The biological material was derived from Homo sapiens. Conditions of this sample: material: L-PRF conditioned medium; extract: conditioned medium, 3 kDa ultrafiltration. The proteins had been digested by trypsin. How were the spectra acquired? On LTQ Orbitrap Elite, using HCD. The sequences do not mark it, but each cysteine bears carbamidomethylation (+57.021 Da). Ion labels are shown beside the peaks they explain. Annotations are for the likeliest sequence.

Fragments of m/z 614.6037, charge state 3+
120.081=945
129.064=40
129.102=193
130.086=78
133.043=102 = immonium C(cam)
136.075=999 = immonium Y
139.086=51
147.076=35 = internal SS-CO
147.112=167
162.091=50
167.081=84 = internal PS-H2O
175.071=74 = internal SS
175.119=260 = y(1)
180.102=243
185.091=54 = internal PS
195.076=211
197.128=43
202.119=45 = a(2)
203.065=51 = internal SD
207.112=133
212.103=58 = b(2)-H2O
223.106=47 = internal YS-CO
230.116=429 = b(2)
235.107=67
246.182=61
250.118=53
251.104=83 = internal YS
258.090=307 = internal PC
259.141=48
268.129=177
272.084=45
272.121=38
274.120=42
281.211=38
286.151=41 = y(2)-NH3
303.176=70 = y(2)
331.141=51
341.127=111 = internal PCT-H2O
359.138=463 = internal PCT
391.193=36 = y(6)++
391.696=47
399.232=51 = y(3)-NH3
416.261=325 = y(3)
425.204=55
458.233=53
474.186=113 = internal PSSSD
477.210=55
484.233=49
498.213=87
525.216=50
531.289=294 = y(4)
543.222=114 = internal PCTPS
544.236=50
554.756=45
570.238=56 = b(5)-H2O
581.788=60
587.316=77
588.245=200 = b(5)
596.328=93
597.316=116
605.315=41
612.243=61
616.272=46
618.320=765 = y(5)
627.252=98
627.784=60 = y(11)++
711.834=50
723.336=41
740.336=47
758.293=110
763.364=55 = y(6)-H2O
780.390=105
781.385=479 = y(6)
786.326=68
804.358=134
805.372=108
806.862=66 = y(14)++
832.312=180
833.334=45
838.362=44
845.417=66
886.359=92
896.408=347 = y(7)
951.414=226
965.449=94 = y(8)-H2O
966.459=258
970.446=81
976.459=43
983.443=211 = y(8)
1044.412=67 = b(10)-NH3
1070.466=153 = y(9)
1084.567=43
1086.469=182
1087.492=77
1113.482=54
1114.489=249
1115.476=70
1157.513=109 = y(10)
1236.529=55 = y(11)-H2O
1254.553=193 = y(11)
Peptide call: TQPCTPSSSDYSDLQR
Confidence in the match: very strong
Modified residues: only the fixed ones | Formula: C74H116N22O31S | Calculated monoisotopic mass: 1840.7898 Da | Precursor error: -0.3 ppm | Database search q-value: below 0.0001 | From protein: Vasodilator-stimulated phosphoprotein (VASP, P50552) | Protein positions: 331-346 | Species: Homo sapiens | Neutral mass: 1840.789 Da | Termini: one end was not made by the enzyme